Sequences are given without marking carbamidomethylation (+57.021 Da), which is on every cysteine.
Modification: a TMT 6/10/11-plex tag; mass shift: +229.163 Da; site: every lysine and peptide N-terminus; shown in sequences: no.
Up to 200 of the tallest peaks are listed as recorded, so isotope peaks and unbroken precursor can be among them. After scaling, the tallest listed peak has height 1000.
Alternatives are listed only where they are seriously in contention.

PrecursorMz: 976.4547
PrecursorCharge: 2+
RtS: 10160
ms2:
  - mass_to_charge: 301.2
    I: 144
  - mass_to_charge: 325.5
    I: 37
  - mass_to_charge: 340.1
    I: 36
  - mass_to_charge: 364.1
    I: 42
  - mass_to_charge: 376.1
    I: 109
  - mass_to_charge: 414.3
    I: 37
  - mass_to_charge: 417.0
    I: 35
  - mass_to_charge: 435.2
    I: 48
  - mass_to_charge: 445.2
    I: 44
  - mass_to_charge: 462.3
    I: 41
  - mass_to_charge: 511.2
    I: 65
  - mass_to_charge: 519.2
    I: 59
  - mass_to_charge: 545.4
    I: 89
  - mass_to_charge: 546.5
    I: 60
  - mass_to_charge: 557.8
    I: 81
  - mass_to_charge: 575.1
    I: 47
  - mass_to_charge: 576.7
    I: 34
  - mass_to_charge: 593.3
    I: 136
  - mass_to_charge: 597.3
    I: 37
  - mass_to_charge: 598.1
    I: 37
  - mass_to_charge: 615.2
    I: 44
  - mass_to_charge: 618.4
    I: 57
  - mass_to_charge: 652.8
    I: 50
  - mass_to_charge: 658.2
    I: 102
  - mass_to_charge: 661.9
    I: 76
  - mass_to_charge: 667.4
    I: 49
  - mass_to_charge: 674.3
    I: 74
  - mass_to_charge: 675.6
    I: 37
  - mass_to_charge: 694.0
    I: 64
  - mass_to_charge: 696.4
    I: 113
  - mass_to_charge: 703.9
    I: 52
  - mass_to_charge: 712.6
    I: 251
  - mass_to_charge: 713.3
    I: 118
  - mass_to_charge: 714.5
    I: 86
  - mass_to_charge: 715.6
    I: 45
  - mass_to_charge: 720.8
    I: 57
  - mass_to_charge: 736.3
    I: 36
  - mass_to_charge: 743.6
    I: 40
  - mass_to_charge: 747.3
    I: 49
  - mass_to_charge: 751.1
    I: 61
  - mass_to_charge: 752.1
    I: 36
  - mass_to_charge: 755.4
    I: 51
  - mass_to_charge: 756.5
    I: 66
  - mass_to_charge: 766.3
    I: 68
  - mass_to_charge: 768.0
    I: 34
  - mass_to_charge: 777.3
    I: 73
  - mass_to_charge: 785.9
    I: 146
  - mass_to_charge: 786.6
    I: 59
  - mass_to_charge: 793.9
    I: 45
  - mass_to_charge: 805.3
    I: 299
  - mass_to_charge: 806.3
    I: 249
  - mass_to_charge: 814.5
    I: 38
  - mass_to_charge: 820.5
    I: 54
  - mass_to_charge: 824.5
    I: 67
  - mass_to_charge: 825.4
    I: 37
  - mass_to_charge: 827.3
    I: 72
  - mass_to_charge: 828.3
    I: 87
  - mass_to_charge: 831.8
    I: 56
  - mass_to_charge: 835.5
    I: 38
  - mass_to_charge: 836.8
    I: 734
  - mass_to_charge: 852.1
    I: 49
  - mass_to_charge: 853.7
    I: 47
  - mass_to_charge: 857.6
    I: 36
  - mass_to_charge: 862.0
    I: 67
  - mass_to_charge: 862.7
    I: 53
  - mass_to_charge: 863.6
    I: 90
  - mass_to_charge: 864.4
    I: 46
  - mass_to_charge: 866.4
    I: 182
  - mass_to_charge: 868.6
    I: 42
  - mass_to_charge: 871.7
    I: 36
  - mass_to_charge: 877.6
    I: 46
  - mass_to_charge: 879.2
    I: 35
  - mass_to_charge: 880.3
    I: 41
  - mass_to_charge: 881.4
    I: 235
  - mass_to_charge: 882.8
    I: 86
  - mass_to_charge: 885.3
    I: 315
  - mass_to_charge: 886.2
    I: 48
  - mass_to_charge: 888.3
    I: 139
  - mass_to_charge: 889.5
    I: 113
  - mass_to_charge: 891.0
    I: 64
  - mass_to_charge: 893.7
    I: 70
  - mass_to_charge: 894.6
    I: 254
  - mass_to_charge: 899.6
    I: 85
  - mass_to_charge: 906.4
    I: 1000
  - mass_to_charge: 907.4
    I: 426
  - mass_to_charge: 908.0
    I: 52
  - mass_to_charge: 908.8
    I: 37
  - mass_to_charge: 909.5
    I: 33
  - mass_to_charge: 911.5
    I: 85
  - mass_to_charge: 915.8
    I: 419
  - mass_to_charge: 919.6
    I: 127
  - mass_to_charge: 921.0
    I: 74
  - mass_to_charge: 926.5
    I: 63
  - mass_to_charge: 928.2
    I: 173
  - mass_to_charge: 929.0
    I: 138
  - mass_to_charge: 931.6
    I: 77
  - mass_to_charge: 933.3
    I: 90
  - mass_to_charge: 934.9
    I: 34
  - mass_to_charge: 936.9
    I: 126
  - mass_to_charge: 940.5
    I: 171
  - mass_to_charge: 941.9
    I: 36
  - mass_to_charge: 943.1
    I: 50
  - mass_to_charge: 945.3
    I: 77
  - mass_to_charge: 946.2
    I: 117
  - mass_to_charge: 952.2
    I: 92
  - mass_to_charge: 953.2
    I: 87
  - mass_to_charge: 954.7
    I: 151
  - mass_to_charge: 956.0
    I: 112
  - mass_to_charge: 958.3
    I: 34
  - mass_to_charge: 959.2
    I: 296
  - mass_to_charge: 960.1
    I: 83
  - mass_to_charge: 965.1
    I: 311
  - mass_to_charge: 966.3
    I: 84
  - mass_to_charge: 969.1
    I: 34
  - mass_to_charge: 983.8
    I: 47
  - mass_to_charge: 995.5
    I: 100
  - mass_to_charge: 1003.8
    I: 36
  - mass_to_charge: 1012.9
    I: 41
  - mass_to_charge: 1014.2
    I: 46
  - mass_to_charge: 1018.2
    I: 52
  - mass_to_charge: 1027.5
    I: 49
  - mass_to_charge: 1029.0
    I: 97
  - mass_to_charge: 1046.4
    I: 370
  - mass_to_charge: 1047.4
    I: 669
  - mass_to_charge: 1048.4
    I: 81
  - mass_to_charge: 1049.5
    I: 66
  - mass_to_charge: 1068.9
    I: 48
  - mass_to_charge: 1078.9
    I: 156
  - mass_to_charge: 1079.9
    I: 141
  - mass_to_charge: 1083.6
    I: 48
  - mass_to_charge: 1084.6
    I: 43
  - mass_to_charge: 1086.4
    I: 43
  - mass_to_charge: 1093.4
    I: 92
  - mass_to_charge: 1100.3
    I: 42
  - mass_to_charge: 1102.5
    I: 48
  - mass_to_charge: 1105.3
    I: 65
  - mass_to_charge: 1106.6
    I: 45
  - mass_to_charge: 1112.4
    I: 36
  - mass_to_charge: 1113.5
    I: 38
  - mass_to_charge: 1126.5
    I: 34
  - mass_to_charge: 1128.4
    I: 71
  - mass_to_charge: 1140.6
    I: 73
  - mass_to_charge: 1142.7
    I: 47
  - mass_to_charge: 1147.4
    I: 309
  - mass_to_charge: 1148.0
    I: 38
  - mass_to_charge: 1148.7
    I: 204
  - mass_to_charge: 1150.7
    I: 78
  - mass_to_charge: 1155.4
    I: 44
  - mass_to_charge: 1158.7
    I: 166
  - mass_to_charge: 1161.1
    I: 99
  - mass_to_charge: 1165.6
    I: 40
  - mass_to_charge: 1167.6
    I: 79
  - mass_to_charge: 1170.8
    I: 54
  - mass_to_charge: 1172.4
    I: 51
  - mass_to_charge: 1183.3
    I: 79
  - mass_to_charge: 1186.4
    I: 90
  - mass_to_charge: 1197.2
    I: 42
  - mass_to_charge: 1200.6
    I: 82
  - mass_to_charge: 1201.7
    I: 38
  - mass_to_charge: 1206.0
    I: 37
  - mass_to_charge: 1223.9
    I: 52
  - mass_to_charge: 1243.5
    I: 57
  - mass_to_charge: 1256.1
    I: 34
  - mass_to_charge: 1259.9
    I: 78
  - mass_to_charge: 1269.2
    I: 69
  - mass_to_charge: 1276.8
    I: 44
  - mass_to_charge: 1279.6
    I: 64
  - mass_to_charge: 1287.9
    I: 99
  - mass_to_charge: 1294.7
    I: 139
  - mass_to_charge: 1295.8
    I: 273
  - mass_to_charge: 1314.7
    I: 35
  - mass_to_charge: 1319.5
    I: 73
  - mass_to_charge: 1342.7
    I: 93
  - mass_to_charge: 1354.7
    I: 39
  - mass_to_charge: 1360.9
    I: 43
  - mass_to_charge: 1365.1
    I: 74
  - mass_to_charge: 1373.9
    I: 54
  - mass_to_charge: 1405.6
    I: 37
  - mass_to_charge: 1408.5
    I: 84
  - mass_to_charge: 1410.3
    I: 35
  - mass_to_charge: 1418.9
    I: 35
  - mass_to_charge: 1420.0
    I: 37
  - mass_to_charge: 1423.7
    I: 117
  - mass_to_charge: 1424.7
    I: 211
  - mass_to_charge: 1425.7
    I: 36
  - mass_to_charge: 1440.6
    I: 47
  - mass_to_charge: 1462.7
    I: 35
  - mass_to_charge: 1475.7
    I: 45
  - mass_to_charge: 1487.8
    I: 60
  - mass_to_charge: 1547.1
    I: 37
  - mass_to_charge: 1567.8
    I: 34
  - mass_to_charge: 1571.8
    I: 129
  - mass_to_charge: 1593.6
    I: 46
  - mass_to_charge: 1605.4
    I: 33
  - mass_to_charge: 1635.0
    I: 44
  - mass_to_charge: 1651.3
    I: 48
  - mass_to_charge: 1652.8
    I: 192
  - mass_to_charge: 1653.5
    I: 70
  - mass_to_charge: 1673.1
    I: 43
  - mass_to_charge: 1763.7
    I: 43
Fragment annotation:
y(5)	658.2
y(8)	1046.4
y(9)	1147.4
b(1)	301.2
b(3)	545.4
b(4)	674.3
b(5)	805.3
b(6)	906.4
b(9)	1294.7
b(10)	1423.7
y(4)-H2O	511.2
b(6)-H2O	888.3
b(10)-H2O	1405.6
a(5)	777.3
b(6) M+1	907.4
Proposed peptides:
- APFEMTPYQEFTDF	very strong, 99%
Mods: only the fixed ones
Formula: C89[13C]4H127N16[15N]O27S
Theoretical neutral mass: 1950.8913 Da
Explained intensity: 18%
Bonds covered: 7 of 13
Protein: Small ribosomal subunit protein uS5 (PAPYR_3438, A0ABQ9YN29)
Species: Paratrimastix pyriformis
Cleavage: one end was not made by the enzyme
Order not fixed by the main ion series: P2-F3, P7-Q9, F11-F14

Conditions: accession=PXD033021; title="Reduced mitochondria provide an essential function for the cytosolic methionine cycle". Species: Paratrimastix pyriformis. Experimental condition: material: cells; tmt channels: differential centrifugation subcellular fractions (LOPIT). Enzyme: trypsin. Spectra from Orbitrap Fusion, fragmentation method CID. Fragment tolerance: 0.5 m/z.